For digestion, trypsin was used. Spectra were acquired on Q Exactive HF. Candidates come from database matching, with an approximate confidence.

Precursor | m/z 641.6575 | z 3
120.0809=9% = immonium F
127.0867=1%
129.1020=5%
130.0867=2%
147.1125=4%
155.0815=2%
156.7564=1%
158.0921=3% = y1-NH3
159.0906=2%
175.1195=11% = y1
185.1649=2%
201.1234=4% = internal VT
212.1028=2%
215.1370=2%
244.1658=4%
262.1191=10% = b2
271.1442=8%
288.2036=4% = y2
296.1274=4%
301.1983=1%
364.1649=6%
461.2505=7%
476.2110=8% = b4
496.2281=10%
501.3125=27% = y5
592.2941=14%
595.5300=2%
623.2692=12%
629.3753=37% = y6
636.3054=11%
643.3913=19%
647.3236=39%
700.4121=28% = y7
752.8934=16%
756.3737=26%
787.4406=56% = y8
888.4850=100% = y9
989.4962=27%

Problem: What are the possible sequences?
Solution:
* FNVDFPESVTSAQAAAIR (0.99)